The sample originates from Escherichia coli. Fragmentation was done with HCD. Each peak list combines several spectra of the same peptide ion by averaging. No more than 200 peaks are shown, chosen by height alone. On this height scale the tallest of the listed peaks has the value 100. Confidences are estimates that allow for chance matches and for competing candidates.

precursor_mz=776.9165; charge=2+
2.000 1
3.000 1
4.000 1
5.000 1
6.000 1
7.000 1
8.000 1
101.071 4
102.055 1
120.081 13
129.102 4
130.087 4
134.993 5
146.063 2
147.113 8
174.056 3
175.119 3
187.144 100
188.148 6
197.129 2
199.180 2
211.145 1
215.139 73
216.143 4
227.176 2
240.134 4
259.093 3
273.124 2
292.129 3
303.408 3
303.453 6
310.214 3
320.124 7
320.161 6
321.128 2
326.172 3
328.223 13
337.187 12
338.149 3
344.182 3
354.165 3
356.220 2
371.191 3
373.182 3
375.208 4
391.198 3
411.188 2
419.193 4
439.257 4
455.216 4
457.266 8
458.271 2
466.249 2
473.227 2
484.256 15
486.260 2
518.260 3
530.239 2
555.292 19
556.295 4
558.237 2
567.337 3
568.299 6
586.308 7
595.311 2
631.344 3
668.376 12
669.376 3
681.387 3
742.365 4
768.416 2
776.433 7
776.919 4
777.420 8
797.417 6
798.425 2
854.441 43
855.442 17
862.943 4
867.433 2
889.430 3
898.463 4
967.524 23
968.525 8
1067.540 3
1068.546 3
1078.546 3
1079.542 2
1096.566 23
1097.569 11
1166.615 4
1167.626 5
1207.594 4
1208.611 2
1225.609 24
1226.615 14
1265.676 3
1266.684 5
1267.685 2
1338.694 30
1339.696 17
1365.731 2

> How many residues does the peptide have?
Length: 13 residues.

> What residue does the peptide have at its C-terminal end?
K, that is, lysine.

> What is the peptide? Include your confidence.
TILEELGEIAFW(kyn)K
How sure: 99%

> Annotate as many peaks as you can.
147.113 y1; 337.187 y2; 484.256 y3; 555.292 y4; 668.376 y5; 797.417 y6; 854.441 y7; 967.524 y8; 1096.566 y9; 1225.609 y10; 1338.694 y11; 215.139 b2; 328.223 b3; 457.266 b4; 586.308 b5; 129.102 y1-H2O; 130.087 y1-NH3; 320.161 y2-NH3; 466.249 y3-H2O; 1207.594 y10-H2O; 197.129 b2-H2O; 310.214 b3-H2O; 439.257 b4-H2O; 568.299 b5-H2O; 681.387 b6-H2O; 187.144 a2; 776.919 precursor^2; 199.180 internal IL-CO; 227.176 internal IL; 259.093 internal EE; 338.149 internal FW(kyn); 356.220 internal ILE; 371.191 internal GEIA; 102.055 imm. E; 120.081 imm. F; 188.148 a2 M+1; 216.143 b2 M+1; 458.271 b4 M+1; 556.295 y4 M+1; 669.376 y5 M+1; 798.425 y6 M+1; 855.442 y7 M+1; 968.525 y8 M+1; 1097.569 y9 M+1; 1208.611 y10-H2O M+1; 1226.615 y10 M+1; 1339.696 y11 M+1

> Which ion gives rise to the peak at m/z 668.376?
m/z 668.376 is due to y5, that is, the last 5 residues (IAFWK), charge 1+.

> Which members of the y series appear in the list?
y1, y2, y3, y4, y5, y6, y7, y8, y9, y10 and y11.